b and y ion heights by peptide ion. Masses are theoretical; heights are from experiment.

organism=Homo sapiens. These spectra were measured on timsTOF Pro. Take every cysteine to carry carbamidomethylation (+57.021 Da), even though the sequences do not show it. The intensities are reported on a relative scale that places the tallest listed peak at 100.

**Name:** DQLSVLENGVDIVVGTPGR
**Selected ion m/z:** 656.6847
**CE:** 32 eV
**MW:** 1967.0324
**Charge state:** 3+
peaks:
244.09: 19 = b(2)
357.18: 25 = b(3)
430.24: 31 = y(4)
444.21: 28 = b(4)
487.26: 100 = y(5)
543.28: 22 = b(5)
586.33: 59 = y(6)
656.36: 39 = b(6)
685.40: 33 = y(7)
785.40: 26 = b(7)
798.48: 16 = y(8)
913.51: 48 = y(9)
1012.58: 20 = y(10)
1069.60: 27 = y(11)
1170.56: 12 = b(11)
1283.65: 23 = b(12)
$$$$

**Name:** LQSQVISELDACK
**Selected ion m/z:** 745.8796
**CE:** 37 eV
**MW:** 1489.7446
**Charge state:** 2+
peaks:
329.18: 40 = b(3)
378.18: 12 = y(3)
457.24: 43 = b(4)
556.31: 42 = b(5)
606.29: 33 = y(5)
669.39: 29 = b(6)
735.33: 24 = y(6)
822.37: 100 = y(7)
885.47: 38 = b(8)
935.45: 34 = y(8)
1034.52: 43 = y(9)
1162.58: 75 = y(10)
1249.61: 33 = y(11)
1377.67: 25 = y(12)
$$$$

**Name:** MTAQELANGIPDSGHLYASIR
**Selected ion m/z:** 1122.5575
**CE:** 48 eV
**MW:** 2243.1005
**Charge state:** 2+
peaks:
432.19: 69 = b(4)
561.23: 100 = b(5)
609.34: 50 = y(5)
745.35: 72 = b(7)
859.48: 61 = y(7)
916.42: 89 = b(9)
916.50: 51 = y(8)
1003.53: 53 = y(9)
1029.50: 36 = b(10)
1126.56: 25 = b(11)
1215.61: 92 = y(11)
1328.70: 61 = y(12)
1385.72: 40 = y(13)
$$$$

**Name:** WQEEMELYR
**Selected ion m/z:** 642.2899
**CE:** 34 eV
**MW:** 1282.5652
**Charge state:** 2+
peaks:
315.15: 11 = b(2)
338.18: 20 = y(2)
444.19: 9 = b(3)
451.27: 27 = y(3)
573.23: 5 = b(4)
580.31: 20 = y(4)
704.27: 3 = b(5)
711.35: 39 = y(5)
833.31: 4 = b(6)
840.39: 33 = y(6)
969.43: 100 = y(7)
1097.49: 20 = y(8)
1109.46: 2 = b(8)
$$$$

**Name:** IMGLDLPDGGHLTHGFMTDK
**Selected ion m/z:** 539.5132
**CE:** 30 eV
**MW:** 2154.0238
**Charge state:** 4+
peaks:
302.15: 61 = b(3)
363.19: 68 = y(3)
494.23: 49 = y(4)
622.30: 72 = y(11)^2
641.30: 83 = y(5)
650.81: 72 = y(12)^2
698.32: 63 = y(6)
708.32: 63 = y(13)^2
756.85: 54 = y(14)^2
757.87: 7 = b(15)^2
813.39: 87 = y(15)^2
835.38: 78 = y(7)
870.90: 52 = y(16)^2
912.45: 57 = b(9)
936.42: 100 = y(8)
1049.51: 55 = y(9)
1300.61: 36 = y(12)
$$$$

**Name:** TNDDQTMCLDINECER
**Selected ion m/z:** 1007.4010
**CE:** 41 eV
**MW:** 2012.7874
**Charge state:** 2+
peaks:
304.16: 71 = y(2)
464.19: 34 = y(3)
593.23: 54 = y(4)
675.26: 25 = b(6)
707.28: 76 = y(5)
806.30: 31 = b(7)
820.36: 42 = y(6)
935.39: 100 = y(7)
966.33: 45 = b(8)
1048.47: 48 = y(8)
1079.41: 63 = b(9)
1194.44: 57 = b(10)
1208.50: 9 = y(9)
1339.54: 64 = y(10)
$$$$

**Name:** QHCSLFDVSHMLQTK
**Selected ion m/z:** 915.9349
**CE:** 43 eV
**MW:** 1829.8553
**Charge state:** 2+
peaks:
376.22: 47 = y(3)
426.16: 31 = b(3)
489.30: 43 = y(4)
620.34: 35 = y(5)
626.27: 47 = b(5)
757.40: 100 = y(6)
773.34: 28 = b(6)
844.43: 47 = y(7)
888.37: 21 = b(7)
943.50: 15 = y(8)
987.44: 28 = b(8)
1058.53: 40 = y(9)
1205.60: 51 = y(10)
1318.68: 18 = y(11)
1405.71: 18 = y(12)
1565.75: 21 = y(13)
$$$$

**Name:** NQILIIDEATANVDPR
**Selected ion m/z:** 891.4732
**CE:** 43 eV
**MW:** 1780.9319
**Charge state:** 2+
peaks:
243.11: 92 = b(2)
272.17: 73 = y(2)
356.19: 100 = b(3)
469.28: 61 = b(4)
582.36: 63 = b(5)
600.31: 26 = y(5)
671.35: 31 = y(6)
695.45: 59 = b(6)
772.39: 66 = y(7)
843.43: 56 = y(8)
972.47: 57 = y(9)
1087.50: 20 = y(10)
1200.59: 57 = y(11)
1313.67: 36 = y(12)
1426.75: 49 = y(13)
$$$$

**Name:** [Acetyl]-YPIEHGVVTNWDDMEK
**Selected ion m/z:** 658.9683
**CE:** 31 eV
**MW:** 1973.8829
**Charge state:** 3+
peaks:
276.16: 44 = y(2)
407.20: 100 = y(3)
412.17: 50 = y(6)^2
469.19: 74 = y(7)^2
469.24: 30 = b(8)^2
519.71: 65 = y(8)^2
522.22: 30 = y(4)
569.25: 33 = y(9)^2
576.79: 33 = b(10)^2
637.25: 68 = y(5)
784.85: 10 = b(13)^2
823.33: 77 = y(6)
937.37: 94 = y(7)
937.48: 20 = b(8)
1038.42: 68 = y(8)
1152.57: 28 = b(10)
$$$$

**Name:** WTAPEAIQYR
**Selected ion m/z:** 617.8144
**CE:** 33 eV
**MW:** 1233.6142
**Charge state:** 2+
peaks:
288.13: 54 = b(2)
338.18: 48 = y(2)
466.24: 55 = y(3)
579.32: 42 = y(4)
650.36: 43 = y(5)
779.40: 100 = y(6)
876.46: 73 = y(7)
947.49: 63 = y(8)
1048.54: 27 = y(9)
$$$$

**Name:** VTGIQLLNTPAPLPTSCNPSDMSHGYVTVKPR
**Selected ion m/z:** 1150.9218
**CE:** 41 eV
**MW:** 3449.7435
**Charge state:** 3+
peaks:
371.23: 35 = b(4)
499.29: 59 = b(5)
499.34: 62 = y(4)
612.37: 39 = b(6)
637.84: 89 = y(11)^2
725.46: 76 = b(7)
839.50: 56 = b(8)
862.51: 39 = y(7)
940.55: 57 = b(9)
1108.64: 50 = b(11)
1172.06: 81 = y(21)^2
1256.11: 60 = y(23)^2
1363.65: 59 = y(25)^2
1420.20: 100 = y(26)^2
$$$$